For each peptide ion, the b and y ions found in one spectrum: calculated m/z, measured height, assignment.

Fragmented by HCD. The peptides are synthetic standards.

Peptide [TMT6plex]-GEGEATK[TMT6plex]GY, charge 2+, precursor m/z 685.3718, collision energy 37
mass=1083.5520;height=22.0 "y8"
mass=954.5094;height=73.0 "y7"
mass=897.4879;height=18.0 "y6"
mass=774.3831;height=55.0 "b6"
mass=768.4453;height=100.0 "y5"
mass=697.4082;height=61.0 "y4"
mass=673.3354;height=78.0 "b5"
mass=602.2983;height=88.0 "b4"
mass=596.3605;height=46.0 "y3"
mass=594.8349;height=18.0 "b8++"
mass=566.3242;height=71.0 "b7++"
mass=473.2557;height=33.0 "b3"
mass=416.2343;height=45.0 "b2"
mass=287.1917;height=32.0 "b1"

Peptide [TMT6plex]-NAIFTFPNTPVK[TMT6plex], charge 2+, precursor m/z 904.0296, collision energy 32
mass=1463.8459;height=3.0 "y11"
mass=1431.7833;height=2.0 "b11"
mass=1392.8088;height=4.0 "y10"
mass=1279.7247;height=18.0 "y9"
mass=1235.6622;height=8.0 "b9"
mass=1134.6145;height=5.0 "b8"
mass=1132.6564;height=15.0 "y8"
mass=1031.6086;height=20.0 "y7"
mass=1020.5716;height=1.0 "b7"
mass=923.5188;height=45.0 "b6"
mass=884.5403;height=100.0 "y6"
mass=787.4875;height=6.0 "y5"
mass=776.4504;height=44.0 "b5"
mass=732.4266;height=6.0 "y11++"
mass=675.4027;height=40.0 "b4"
mass=673.4446;height=14.0 "y4"
mass=572.3969;height=75.0 "y3"
mass=528.3343;height=78.0 "b3"
mass=516.3080;height=2.0 "y7++"
mass=475.3441;height=2.0 "y2"
mass=442.7738;height=1.0 "y6++"
mass=415.2502;height=56.0 "b2"
mass=376.2757;height=50.0 "y1"
mass=344.2131;height=23.0 "b1"

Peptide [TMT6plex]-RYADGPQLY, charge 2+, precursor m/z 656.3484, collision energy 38
mass=1017.5315;height=9.0 "b7"
mass=889.4730;height=1.0 "b6"
mass=792.4202;height=5.0 "b5"
mass=735.3987;height=20.0 "b4"
mass=620.3718;height=2.0 "b3"
mass=577.2980;height=2.0 "y5"
mass=565.8114;height=17.0 "b8++"
mass=520.2766;height=1.0 "y4"
mass=509.2694;height=100.0 "b7++"
mass=445.2401;height=23.0 "b6++"
mass=396.7137;height=11.0 "b5++"
mass=386.2713;height=4.0 "b1"
mass=368.2030;height=58.0 "b4++"
mass=295.1652;height=8.0 "y2"
mass=182.0812;height=9.0 "y1"

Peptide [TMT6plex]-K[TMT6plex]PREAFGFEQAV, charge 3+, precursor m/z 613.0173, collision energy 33
mass=860.4828;height=19.0 "b11++"
mass=824.9642;height=72.0 "b10++"
mass=760.9349;height=100.0 "b9++"
mass=696.4136;height=24.0 "b8++"
mass=622.8794;height=10.0 "b7++"
mass=594.3687;height=3.0 "b6++"
mass=587.4281;height=2.0 "b1"
mass=520.8345;height=1.0 "b5++"
mass=485.3159;height=2.0 "b4++"
mass=317.1819;height=2.0 "y3"
mass=294.2177;height=2.0 "b1++"
mass=189.1234;height=18.0 "y2"
mass=118.0863;height=15.0 "y1"

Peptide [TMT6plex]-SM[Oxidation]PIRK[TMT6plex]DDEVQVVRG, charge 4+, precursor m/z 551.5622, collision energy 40
mass=1016.5007;height=8.5 "y9"
mass=901.4738;height=51.1 "y8"
mass=786.4468;height=100.0 "y7"
mass=687.3829;height=23.4 "y10++"
mass=657.4042;height=59.6 "y6"
mass=625.0133;height=4.3 "b12+++"
mass=591.9905;height=23.4 "b11+++"
mass=580.6703;height=59.6 "y13+++"
mass=558.3358;height=78.7 "y5"
mass=549.3043;height=14.9 "b10+++"
mass=548.3195;height=14.9 "y12+++"
mass=516.2815;height=27.7 "b9+++"
mass=473.2673;height=38.3 "b8+++"
mass=464.2376;height=36.2 "b2"
mass=434.9250;height=14.9 "b7+++"
mass=430.2773;height=44.7 "y4"
mass=331.2088;height=19.2 "y3"
mass=317.2022;height=19.2 "b1"
mass=232.1404;height=14.9 "y2"

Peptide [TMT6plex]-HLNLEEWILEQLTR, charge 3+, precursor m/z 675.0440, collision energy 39
mass=1187.6418;height=10.0 "y9"
mass=1151.6046;height=7.0 "b7"
mass=1058.5994;height=17.0 "y8"
mass=965.5254;height=54.0 "b6"
mass=872.5200;height=38.0 "y7"
mass=836.4828;height=22.0 "b5"
mass=759.4359;height=100.0 "y6"
mass=707.4402;height=19.0 "b4"
mass=646.3519;height=51.0 "y5"
mass=632.8480;height=4.0 "b8++"
mass=594.3561;height=38.0 "b3"
mass=576.3060;height=15.0 "b7++"
mass=517.3093;height=25.0 "y4"
mass=483.2663;height=37.0 "b6++"
mass=480.3132;height=18.0 "b2"
mass=418.7450;height=34.0 "b5++"
mass=389.2507;height=9.0 "y3"
mass=367.2291;height=26.0 "b1"
mass=354.2237;height=26.0 "b4++"
mass=297.6817;height=58.0 "b3++"
mass=276.1666;height=11.0 "y2"
mass=240.6602;height=2.0 "b2++"
mass=175.1190;height=25.0 "y1"

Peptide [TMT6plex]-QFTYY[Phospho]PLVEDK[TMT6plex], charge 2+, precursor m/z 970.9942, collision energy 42
mass=1436.6912;height=1.0 "y9"
mass=1335.6436;height=1.0 "y8"
mass=1222.5747;height=2.0 "b7"
mass=1172.5802;height=2.0 "y7"
mass=1012.4379;height=10.0 "b5"
mass=929.5505;height=34.0 "y6"
mass=832.4977;height=4.0 "y5"
mass=769.4082;height=30.0 "b4"
mass=719.4137;height=14.0 "y4"
mass=620.3453;height=27.0 "y3"
mass=606.3448;height=51.0 "b3"
mass=505.2972;height=46.0 "b2"
mass=491.3027;height=24.0 "y2"
mass=376.2757;height=94.0 "y1"
mass=358.2288;height=100.0 "b1"

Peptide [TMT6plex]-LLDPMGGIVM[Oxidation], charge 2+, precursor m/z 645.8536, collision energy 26
mass=1125.6539;height=50.0 "b9"
mass=1026.5856;height=100.0 "b8"
mass=913.5015;height=73.0 "b7"
mass=856.4800;height=9.0 "b6"
mass=799.4586;height=14.0 "b5"
mass=720.3419;height=1.0 "y7"
mass=668.4180;height=2.0 "b4"
mass=571.3653;height=20.0 "b3"
mass=492.2487;height=3.0 "y5"
mass=456.3383;height=3.0 "b2"
mass=435.2272;height=1.0 "y4"
mass=378.2057;height=1.0 "y3"
mass=343.2543;height=1.0 "b1"
mass=265.1216;height=54.0 "y2"
mass=166.0532;height=38.0 "y1"

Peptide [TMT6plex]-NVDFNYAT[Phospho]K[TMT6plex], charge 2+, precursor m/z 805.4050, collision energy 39
mass=1053.5203;height=13.0 "b7"
mass=982.4832;height=19.0 "b6"
mass=819.4199;height=36.0 "b5"
mass=705.3769;height=22.0 "b4"
mass=558.3085;height=100.0 "b3"
mass=443.2816;height=28.0 "b2"
mass=376.2757;height=51.0 "y1"
mass=344.2131;height=69.0 "b1"

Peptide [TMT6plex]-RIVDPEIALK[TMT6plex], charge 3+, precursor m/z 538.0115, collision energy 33
mass=939.5461;height=1.0 "b6"
mass=899.5764;height=14.0 "y6"
mass=713.4507;height=2.0 "b4"
mass=673.4810;height=2.0 "y4"
mass=562.3373;height=4.0 "b8++"
mass=560.3969;height=8.0 "y3"
mass=526.8187;height=4.0 "b7++"
mass=489.3598;height=6.0 "y2"
mass=470.2767;height=8.0 "b6++"
mass=376.2757;height=6.0 "y1"
mass=357.2290;height=100.0 "b4++"

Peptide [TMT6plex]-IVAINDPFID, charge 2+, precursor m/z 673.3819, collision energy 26
mass=1099.6349;height=62.0 "b8"
mass=952.5665;height=4.0 "b7"
mass=855.5137;height=100.0 "b6"
mass=740.4868;height=13.0 "b5"
mass=626.4438;height=15.0 "b4"
mass=606.2770;height=1.0 "y5"
mass=513.3598;height=8.0 "b3"
mass=491.2500;height=10.0 "y4"
mass=442.3227;height=3.0 "b2"
mass=343.2543;height=2.0 "b1"
mass=247.1288;height=14.0 "y2"

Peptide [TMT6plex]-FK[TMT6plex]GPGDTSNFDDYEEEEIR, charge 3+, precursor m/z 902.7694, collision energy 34
mass=1646.6816;height=9.0 "y13"
mass=1545.6340;height=5.0 "y12"
mass=1344.5590;height=9.0 "y10"
mass=1266.5946;height=9.0 "b18++"
mass=1210.0525;height=8.0 "b17++"
mass=1197.4906;height=11.0 "y9"
mass=1165.5347;height=4.0 "y18++"
mass=1082.4636;height=21.0 "y8"
mass=1081.0099;height=5.0 "b15++"
mass=1060.6191;height=4.0 "b6"
mass=1016.4886;height=8.0 "b14++"
mass=967.4367;height=33.0 "y7"
mass=951.9673;height=11.0 "b13++"
mass=870.4357;height=42.0 "b12++"
mass=812.9222;height=23.0 "b11++"
mass=755.4088;height=4.0 "b10++"
mass=681.8745;height=35.0 "b9++"
mass=675.3308;height=11.0 "y5"
mass=624.8531;height=10.0 "b8++"
mass=581.3370;height=12.0 "b7++"
mass=546.2882;height=10.0 "y4"
mass=530.8132;height=100.0 "b6++"
mass=473.2997;height=4.0 "b5++"
mass=417.2456;height=3.0 "y3"
mass=396.2626;height=5.0 "b3++"
mass=377.2386;height=3.0 "b1"
mass=367.7519;height=8.0 "b2++"
mass=288.2030;height=26.0 "y2"
mass=175.1190;height=21.0 "y1"